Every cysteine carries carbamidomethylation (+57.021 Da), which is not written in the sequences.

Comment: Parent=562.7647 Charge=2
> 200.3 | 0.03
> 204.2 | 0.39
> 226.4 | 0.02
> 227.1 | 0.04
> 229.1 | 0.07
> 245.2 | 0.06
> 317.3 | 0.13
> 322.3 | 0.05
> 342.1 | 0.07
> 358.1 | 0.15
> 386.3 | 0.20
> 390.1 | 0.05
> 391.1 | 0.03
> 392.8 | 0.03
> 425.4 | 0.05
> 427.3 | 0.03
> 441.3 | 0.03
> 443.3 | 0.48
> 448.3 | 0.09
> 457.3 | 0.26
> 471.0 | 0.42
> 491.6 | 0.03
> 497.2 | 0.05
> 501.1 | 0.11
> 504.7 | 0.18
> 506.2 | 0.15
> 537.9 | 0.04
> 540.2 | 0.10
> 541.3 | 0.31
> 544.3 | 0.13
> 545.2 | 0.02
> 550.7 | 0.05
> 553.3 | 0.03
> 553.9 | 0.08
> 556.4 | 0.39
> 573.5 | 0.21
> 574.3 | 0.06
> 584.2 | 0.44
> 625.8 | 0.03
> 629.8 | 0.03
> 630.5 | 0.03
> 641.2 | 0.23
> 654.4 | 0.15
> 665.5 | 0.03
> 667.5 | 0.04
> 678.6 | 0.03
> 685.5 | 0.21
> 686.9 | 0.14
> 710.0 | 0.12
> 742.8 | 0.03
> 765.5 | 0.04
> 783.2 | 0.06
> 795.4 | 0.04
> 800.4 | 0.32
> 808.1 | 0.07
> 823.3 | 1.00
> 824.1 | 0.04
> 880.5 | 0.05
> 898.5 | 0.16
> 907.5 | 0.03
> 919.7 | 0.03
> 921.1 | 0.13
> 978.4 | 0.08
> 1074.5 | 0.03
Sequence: (ac)-ALDELGS(ph)IGK, high
Mods: acetylation on the N-terminus and phosphorylation on S7
Monoisotopic mass: 1123.5162 Da
Mass error: -1.2 ppm
Explained intensity: 55%
Bonds covered: 9 of 9
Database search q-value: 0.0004
Precursor neutral mass: 1123.515 Da
Residues the ladder does not order: none
Fragment annotation: 204.2 y(2), 317.3 y(3), 541.3 y(5), 654.4 y(6), 898.5 y(8), 506.2 y(9)++, 227.1 b(2), 342.1 b(3), 471.0 b(4), 584.2 b(5), 641.2 b(6), 978.4 b(9), 386.3 y(4)-H3PO4, 443.3 y(5)-H3PO4, 556.4 y(6)-H3PO4, 685.5 y(7)-H3PO4, 765.5 y(7)-H2O, 800.4 y(8)-H3PO4, 457.3 y(9)-H3PO4++, 553.9 precursor-H2O++

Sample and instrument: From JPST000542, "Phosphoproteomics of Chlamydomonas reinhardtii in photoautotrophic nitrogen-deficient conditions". Sample conditions: organism: Chlamydomonas reinhardtii; material: cells; genotype: wild type; medium: photoautotrophic, nitrogen-deficient, air with 5% CO2. Digestion enzyme: trypsin. What were the spectra measured on? LTQ Orbitrap. Expect fragment mass errors of up to 0.5 m/z.